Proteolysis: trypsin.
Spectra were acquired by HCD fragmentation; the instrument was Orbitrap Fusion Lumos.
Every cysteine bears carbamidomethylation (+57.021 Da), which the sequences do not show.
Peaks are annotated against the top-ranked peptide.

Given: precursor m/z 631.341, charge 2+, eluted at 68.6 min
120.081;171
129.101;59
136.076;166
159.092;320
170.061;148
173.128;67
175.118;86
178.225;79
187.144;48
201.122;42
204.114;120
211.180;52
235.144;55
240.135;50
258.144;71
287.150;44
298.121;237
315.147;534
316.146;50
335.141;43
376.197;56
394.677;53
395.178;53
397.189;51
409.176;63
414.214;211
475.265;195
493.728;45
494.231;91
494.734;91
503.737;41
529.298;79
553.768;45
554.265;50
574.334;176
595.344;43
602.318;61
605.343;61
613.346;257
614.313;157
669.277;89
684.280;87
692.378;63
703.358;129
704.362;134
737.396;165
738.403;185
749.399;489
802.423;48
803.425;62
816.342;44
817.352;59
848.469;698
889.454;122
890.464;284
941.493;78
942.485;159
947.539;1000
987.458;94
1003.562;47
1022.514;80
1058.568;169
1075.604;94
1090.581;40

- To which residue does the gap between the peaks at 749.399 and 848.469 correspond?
  The interval measures 99.070 and matches valine (V), residue mass 99.068.

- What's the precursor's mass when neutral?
  1260.667 Da = 2 × (m/z − 1.00728).

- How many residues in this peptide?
  11 residues.

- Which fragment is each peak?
  159.092 imm W, 175.118 y1, 287.150 a2, 298.121 b2-NH3, 315.147 b2, 397.189 b3-NH3, 414.214 b3, 529.298 y10-H2O++, 605.343 y5, 692.378 y6, 749.399 y7, 848.469 y8, 947.539 y9, 1058.568 y10-NH3, 1075.604 y10

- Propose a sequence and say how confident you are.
  WQVVGSSVIMR
Posterior probability: 99%
Close rivals: none

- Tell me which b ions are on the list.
  b2 and b3.

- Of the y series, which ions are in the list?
  y1, y5, y6, y7, y8, y9 and y10.